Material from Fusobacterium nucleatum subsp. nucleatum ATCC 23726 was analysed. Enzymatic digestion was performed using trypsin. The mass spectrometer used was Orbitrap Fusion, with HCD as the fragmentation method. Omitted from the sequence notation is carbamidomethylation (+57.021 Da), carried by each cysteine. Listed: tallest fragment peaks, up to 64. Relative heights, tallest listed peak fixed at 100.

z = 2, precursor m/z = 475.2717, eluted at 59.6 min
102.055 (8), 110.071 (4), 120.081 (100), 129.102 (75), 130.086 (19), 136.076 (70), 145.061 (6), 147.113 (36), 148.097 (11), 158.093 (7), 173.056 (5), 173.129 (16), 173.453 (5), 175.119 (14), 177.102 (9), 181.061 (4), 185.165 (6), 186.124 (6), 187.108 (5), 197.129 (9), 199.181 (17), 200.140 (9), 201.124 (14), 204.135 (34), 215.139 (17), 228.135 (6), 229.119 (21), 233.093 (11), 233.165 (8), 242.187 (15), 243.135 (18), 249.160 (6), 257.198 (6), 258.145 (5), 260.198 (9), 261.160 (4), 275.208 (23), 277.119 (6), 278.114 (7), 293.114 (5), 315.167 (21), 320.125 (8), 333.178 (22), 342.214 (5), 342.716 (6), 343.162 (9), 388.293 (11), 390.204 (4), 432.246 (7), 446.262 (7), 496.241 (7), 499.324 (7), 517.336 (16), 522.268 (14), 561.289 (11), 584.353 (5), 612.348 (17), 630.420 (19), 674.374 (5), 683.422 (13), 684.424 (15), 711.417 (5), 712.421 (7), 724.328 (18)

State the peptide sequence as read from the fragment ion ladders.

The 2+ precursor at m/z 475.2717 corresponds to a neutral mass of 948.529 Da.

y ions read from the C-terminal end; the starting point is water plus a proton (19.018):
y1 147.113: +128.095 = K
y2 275.208: +128.095 = K
y3 388.293: +113.085 = L/I
y4 517.336: +129.043 = E
y5 630.420: +113.084 = L/I
Step from the final y ion to the whole peptide (MH+): 319.12 = an open gap

b series read N-terminus first; origin at a proton (1.007):
b2 173.056: +172.049 = a mass that would fit D + G
b3 320.125: +147.069 = F

Result: [gap 172.049]FLELKK, incomplete where a mass is shown. Any L could be I.

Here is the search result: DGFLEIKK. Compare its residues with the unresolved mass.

172.049 = DG (calculated 172.048)
Whole peptide: calculated 948.528 Da, measured 948.529.

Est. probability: 99%
Assignments: 147.113 is y(1), 275.208 is y(2), 388.293 is y(3), 517.336 is y(4), 630.420 is y(5), 173.056 is b(2), 320.125 is b(3), 129.102 is y(1)-H2O, 130.086 is y(1)-NH3, 257.198 is y(2)-H2O, 499.324 is y(4)-H2O, 145.061 is a(2), 390.204 is int. FLE, 102.055 is imm(E), 120.081 is imm(F)